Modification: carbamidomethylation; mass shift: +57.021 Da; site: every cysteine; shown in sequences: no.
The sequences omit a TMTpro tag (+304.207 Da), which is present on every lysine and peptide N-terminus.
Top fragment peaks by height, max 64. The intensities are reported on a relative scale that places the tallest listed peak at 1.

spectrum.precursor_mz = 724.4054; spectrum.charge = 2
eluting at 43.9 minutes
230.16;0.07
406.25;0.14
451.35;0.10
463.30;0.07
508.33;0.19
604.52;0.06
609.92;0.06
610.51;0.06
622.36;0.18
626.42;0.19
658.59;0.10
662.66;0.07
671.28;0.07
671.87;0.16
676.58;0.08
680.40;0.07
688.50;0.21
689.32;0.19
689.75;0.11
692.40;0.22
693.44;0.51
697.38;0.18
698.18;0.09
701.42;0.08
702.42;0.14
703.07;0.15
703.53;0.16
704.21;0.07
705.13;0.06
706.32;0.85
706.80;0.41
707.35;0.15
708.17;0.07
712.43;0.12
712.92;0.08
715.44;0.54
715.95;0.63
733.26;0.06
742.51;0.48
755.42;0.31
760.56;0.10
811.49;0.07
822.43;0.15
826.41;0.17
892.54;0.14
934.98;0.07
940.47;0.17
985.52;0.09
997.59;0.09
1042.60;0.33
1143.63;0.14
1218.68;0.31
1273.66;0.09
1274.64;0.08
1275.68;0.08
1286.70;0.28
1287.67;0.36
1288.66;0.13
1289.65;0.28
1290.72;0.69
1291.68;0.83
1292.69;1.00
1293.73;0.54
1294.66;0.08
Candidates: {"TGYEANGK": "99%"}
Modifications: only the fixed ones
Calculated mass: 1446.7964 Da
Precursor mass error: -0.1 ppm
Share of listed intensity explained: 24%
Bond coverage: 7 of 7
Annotated peaks:
451.35	y_1
508.33	y_2
622.36	y_3
693.44	y_4
822.43	y_5
985.52	y_6
1042.60	y_7
406.25	b_1
463.30	b_2
626.42	b_3
755.42	b_4
826.41	b_5
940.47	b_6
997.59	b_7
604.52	y_3-H2O
715.44	p-H2O 2+

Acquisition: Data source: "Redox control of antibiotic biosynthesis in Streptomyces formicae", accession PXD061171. The sample was taken from Streptomyces formicae. Experimental condition: material: whole-cell biomass; medium: SFM agar; time: 5 days growth. Proteins were proteolysed with trypsin. Note that the data were acquired on Orbitrap Eclipse with CID fragmentation. Fragment m/z values are accurate only to about 0.5.